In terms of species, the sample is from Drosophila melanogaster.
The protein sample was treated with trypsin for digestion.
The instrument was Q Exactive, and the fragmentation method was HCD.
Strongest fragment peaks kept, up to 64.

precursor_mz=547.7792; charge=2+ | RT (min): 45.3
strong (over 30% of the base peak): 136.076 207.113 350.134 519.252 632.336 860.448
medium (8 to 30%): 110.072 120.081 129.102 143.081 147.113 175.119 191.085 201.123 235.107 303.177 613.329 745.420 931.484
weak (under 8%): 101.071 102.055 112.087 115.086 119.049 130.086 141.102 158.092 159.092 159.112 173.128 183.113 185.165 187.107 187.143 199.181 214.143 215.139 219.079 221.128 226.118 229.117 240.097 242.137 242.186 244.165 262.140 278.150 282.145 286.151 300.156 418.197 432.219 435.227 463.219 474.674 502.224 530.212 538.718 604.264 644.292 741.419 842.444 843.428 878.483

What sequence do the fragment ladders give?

Since the precursor at m/z 547.7792 has charge 2+, its neutral mass is 1093.544 Da.

Reading the y ions from the C-terminus, with water plus a proton (19.018) as the start:
y1 175.119: +156.101 = R
y2 303.177: +128.058 = Q
y3 432.219: +129.042 = E
y4 519.252: +87.033 = S
y5 632.336: +113.084 = L/I
y6 745.420: +113.084 = L/I
y7 860.448: +115.028 = D
y8 931.484: +71.036 = A
Intact peptide (MH+) less the final y ion: 163.07 = Y

b series, read from the N-terminus, starting from a proton (1.007):
b2 235.107: +234.100 = a gap that fits A + Y, or F + S, or H + P (order open)
b3 350.134: +115.027 = D
b4 463.219: +113.085 = L/I

The match is YADLLSEQR (calculated mass 1093.540 Da). These steps cannot tell L from I.

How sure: confident
Interpreted peaks: immonium Q 101.071 | immonium E 102.055 | immonium R-NH3 112.087 | immonium Y 136.076 | y_1-NH3 158.092 | int(LS-CO) 173.128 | y_1 175.119 | int(LS-H2O) 183.113 | int(LS) 201.123 | a_2 207.113 | int(DL) 229.117 | b_2 235.107 | y_2-NH3 286.151 | int(ADL) 300.156 | y_2 303.177 | b_3 350.134 | y_3 432.219 | a_4 435.227 | b_4 463.219 | y_4-NH3 502.224 | y_4 519.252 | y_5 632.336 | y_6 745.420 | y_7-H2O 842.444 | y_7-NH3 843.428 | y_7 860.448 | y_8 931.484